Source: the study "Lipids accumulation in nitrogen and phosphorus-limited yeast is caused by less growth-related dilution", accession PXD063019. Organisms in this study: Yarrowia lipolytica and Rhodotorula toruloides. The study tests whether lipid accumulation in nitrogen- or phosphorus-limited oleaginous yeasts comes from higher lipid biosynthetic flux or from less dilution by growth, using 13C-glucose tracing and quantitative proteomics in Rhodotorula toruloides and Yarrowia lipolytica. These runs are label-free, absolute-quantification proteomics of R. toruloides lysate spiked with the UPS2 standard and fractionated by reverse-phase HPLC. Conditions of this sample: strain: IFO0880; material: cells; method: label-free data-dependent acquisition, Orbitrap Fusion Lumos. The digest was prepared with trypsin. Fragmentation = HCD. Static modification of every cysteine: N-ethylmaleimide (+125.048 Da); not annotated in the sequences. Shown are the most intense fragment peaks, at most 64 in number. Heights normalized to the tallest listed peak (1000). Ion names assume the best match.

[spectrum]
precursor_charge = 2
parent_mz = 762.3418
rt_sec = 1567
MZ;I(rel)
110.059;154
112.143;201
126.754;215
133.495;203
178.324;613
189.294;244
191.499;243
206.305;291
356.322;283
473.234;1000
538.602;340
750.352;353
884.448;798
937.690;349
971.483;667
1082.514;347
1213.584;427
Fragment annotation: {"473.23": "y5+", "884.45": "y9+", "971.48": "y10+", "1213.58": "y12+", "1082.51": "y11-NH3+"}
Call: M[Oxidation]YNQSPNSIGPDGK
Confidence in the match: fairly high, 90%
Modified residues: oxidation on M1; Chemical formula: C63H98N18O24S; Mass error: -2.1 ppm; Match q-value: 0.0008; Stretches of unproven order: M1-Y2, N3-Q4, P6-I9, G10-K14